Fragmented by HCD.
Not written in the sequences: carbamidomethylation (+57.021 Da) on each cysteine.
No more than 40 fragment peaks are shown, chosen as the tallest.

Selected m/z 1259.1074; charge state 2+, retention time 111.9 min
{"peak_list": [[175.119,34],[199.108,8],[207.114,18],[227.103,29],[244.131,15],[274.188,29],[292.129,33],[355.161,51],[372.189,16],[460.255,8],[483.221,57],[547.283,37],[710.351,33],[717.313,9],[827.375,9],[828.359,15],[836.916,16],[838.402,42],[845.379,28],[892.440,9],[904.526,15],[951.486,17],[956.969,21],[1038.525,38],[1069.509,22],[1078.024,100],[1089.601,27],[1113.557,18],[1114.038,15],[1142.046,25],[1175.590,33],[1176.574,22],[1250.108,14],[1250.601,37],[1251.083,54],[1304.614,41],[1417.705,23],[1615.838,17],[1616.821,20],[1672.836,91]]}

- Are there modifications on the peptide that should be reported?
  No, there is none to report.

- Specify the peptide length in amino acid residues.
  23 residues in total.

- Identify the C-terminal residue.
  Arginine, written R.

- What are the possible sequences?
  {"SFGAPEQQPSALEHSIQYSGEVR": "99%"}

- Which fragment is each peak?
  175.119 [y1 +R]; 274.188 [y2 +V]; 460.255 [y4 +GE]; 547.283 [y5 +S]; 710.351 [y6 +Y]; 838.402 [y7 +Q]; 951.486 [y8 +I]; 1038.525 [y9 +S]; 1175.590 [y10 +H]; 1304.614 [y11 +E]; 1417.705 [y12 +L]; 1672.836 [y15 +PSA]; 836.916 [y15²⁺]; 1078.024 [y19²⁺]; 1113.557 [y20²⁺ +A]; 1142.046 [y21²⁺ +G]; 292.129 [b3 +SFG]; 717.313 [b7]; 845.379 [b8 +Q]; 892.440 [y16-NH3²⁺]; 1069.509 [y19-NH3²⁺]; 827.375 [b8-H2O]; 828.359 [b8-NH3]; 207.114 [a2]; 1250.108 [precursor-H2O²⁺]; 1250.601 [precursor-NH3²⁺]; 199.108 [int PE-CO]; 227.103 [int PE]; 355.161 [int PEQ]; 483.221 [int PEQQ]

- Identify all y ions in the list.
  y1, y2, y4, y5, y6, y7, y8, y9, y10, y11, y12, y15, y19, y20 and y21.

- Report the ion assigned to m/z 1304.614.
  The annotation at m/z 1304.614 is y11, which stands for the last 11 residues (EHSIQYSGEVR), charge 1+.

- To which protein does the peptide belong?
  Catalase (CAT, P04040), residues 408 to 430.

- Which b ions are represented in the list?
  b3, b7 and b8.